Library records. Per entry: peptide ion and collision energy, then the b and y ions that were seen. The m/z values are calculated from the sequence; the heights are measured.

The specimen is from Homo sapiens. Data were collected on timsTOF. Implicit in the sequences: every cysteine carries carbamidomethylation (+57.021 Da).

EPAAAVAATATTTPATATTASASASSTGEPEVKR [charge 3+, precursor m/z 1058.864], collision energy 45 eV
610.32|100 [b7]
440.21|93 [b5]
1247.62|85 [y12]
1161.57|74 [y24(2+)]
1010.00|62 [y21(2+)]
539.28|60 [b6]
1060.53|57 [y22(2+)]
1318.66|46 [y13]
681.36|44 [b8]
1283.14|44 [y27(2+)]
1368.19|41 [y29(2+)]
782.40|40 [b9]
853.44|38 [b10]
1247.62|35 [y26(2+)]

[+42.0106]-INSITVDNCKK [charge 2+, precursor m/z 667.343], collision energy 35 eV
864.42|100 [y7]
571.31|95 [b5]
357.18|75 [b3]
1064.54|73 [y9]
670.38|66 [b6]
664.31|64 [y5]
1178.58|62 [y10]
549.28|61 [y4]
435.24|59 [y3]
270.14|50 [b2]
763.38|50 [y6]
1059.48|26 [b9]
977.51|19 [y8]

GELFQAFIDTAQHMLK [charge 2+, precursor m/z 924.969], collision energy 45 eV
447.22|100 [b4]
300.16|95 [b3]
646.32|82 [b6]
528.30|50 [y4]
793.39|46 [b7]
1549.78|46 [y13]
575.28|44 [b5]
1458.70|44 [b13]
656.35|36 [y5]
260.20|33 [y2]
828.44|33 [y7]
1321.64|33 [b12]
1274.66|33 [y11]
1203.62|29 [y10]
906.47|29 [b8]
727.39|24 [y6]
1021.50|24 [b9]
1402.71|22 [y12]
943.47|19 [y8]
1056.55|18 [y9]

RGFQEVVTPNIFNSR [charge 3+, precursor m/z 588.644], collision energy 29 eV
424.22|100 [y7(2+)]
717.37|64 [b6]
816.44|55 [b7]
459.25|43 [b8(2+)]
917.48|31 [b8]
847.44|27 [y7]
948.49|22 [y8]
618.30|20 [b5]
750.39|19 [y6]
1128.58|18 [b10]
523.26|17 [y4]

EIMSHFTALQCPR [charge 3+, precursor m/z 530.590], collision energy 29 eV
432.20|100 [y3]
673.35|83 [y5]
560.26|80 [y4]
423.69|70 [b7(2+)]
674.32|65 [y11(2+)]
608.80|59 [y10(2+)]
565.28|54 [y9(2+)]
272.17|50 [y2]
745.33|39 [b6]
845.43|30 [y7]
992.50|27 [y8]
243.13|25 [b2]
744.38|24 [y6]
1030.50|23 [b9]
846.38|19 [b7]

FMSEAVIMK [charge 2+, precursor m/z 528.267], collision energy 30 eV
777.42|100 [y7]
908.46|28 [y8]
690.39|27 [y6]
561.34|18 [y5]
495.19|13 [b4]
391.24|13 [y3]
366.15|11 [b3]
278.15|11 [y2]
566.23|11 [b5]
490.31|10 [y4]
279.12|10 [b2]
665.30|6 [b6]

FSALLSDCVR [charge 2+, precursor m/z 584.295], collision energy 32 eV
636.28|100 [y5]
749.36|82 [y6]
306.14|61 [b3]
862.45|61 [y7]
549.24|59 [y4]
434.22|58 [y3]
235.11|52 [b2]
532.31|46 [b5]
933.48|33 [y8]
1020.51|29 [y9]
419.23|20 [b4]

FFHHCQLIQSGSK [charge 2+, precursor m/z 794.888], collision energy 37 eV
732.43|100 [y7]
860.48|79 [y8]
378.20|70 [y4]
729.29|70 [b5]
506.26|66 [y5]
1020.51|62 [y9]
1157.57|59 [y10]
432.20|56 [b3]
1211.58|54 [b9]
1083.52|52 [b8]
1355.63|51 [b11]
619.34|47 [y6]
970.44|36 [b7]
1298.61|30 [b10]
857.35|26 [b6]

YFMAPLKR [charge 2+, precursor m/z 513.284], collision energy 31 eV
584.39|100 [y5]
513.35|59 [y4]
715.43|47 [y6]
442.18|46 [b3]
311.14|36 [b2]
862.50|23 [y7]

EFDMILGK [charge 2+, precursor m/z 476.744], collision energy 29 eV
430.30|100 [y4]
676.37|85 [y6]
561.34|60 [y5]
317.22|47 [y3]
823.44|31 [y7]
392.15|31 [b3]
636.27|31 [b5]
523.19|24 [b4]
204.13|13 [y2]

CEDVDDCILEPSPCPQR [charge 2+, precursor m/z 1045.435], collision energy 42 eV
290.08|100 [b2]
734.23|98 [b6]
400.23|72 [y3]
1120.43|58 [b9]
1249.47|54 [b10]
1083.53|50 [y9]
619.20|48 [b5]
841.40|46 [y7]
1586.69|43 [y13]
970.44|36 [y8]
1196.61|34 [y10]
405.11|31 [b3]
1356.64|31 [y11]
504.18|30 [b4]
1007.34|28 [b8]
657.31|18 [y5]

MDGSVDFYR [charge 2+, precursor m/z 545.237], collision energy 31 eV
600.28|100 [y4]
843.40|96 [y7]
958.43|91 [y8]
699.35|54 [y5]
786.38|28 [y6]
485.25|25 [y3]
247.07|24 [b2]
490.20|13 [b5]
304.10|11 [b3]
605.22|11 [b6]
391.13|8 [b4]
338.18|5 [y2]

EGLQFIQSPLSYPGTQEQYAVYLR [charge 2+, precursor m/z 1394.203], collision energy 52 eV
575.28|100 [b5]
1200.63|81 [b11]
451.27|72 [y3]
903.46|72 [b8]
688.37|63 [b6]
621.37|47 [y5]
816.43|44 [b7]
1041.54|43 [y8]
550.33|38 [y4]
784.44|38 [y6]
1169.59|32 [y9]
1363.69|31 [b12]
1424.72|31 [y12]
1113.59|27 [b10]
1327.66|24 [y11]

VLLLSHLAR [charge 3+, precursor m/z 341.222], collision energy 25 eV
583.33|100 [y5]
248.65|97 [y4(2+)]
292.17|94 [y5(2+)]
348.71|84 [y6(2+)]
246.16|65 [y2]
496.30|58 [y4]
809.50|51 [y7]
696.42|50 [y6]
359.24|16 [y3]